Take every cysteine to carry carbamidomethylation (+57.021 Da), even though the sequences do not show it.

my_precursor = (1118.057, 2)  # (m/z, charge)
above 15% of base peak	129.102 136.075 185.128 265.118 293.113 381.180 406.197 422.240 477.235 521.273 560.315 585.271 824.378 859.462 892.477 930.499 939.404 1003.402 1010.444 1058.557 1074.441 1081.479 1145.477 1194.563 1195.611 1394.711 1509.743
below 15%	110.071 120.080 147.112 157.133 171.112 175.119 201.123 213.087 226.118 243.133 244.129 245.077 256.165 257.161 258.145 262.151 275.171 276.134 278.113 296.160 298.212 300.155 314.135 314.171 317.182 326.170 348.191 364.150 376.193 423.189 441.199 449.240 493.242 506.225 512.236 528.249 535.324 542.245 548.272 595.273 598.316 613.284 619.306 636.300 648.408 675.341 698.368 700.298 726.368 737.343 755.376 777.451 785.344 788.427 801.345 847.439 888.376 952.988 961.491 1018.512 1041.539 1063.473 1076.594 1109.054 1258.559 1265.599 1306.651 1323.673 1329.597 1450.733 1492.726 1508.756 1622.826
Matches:
1) TPDLDAIN(+0.98)AQHQAALDALNSR (prob. 99%)
Mods: deamidation on N8; Theoretical neutral mass: 2234.0927 Da; Share of listed intensity explained: 32%; Backbone bonds with an ion: 16 of 20; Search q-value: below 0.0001; Precursor neutral mass: 2234.099 Da
What each peak is:
ion	m/z
y1	175.12
y2	262.15
y3	376.19
y5	560.32
y6	675.34
y7	788.43
y8	859.46
y9	930.50
y10	1058.56
y11	1195.61
y11^2	598.32
y12	1323.67
y13	1394.71
y14	1509.74
y14^2	755.38
y15	1622.83
y16^2	847.44
y18^2	961.49
b3	314.14
b5	542.25
b6	613.28
b7	726.37
y10-NH3	1041.54
y10-NH3^2	521.27
y12-NH3	1306.65
y14-NH3	1492.73
b6-H2O	595.27
a2	171.11
a7	698.37
parent-H2O^2	1109.05
int AAL	256.17
int LDA	300.16
int PDL	326.17
int PDLD	441.20
int PDLDA	512.24
imm(H)	110.07

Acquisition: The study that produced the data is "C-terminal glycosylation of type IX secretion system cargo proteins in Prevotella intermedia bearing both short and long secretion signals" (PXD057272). This one is from Prevotella intermedia ATCC 25611 = DSM 20706. The sample: strain: ATCC 25611; medium: brain-heart infusion and tryptic soy broth with hemin, vitamin K and cysteine; time: 24 h growth. Cleaved with trypsin. Spectra were acquired on Orbitrap Fusion Lumos.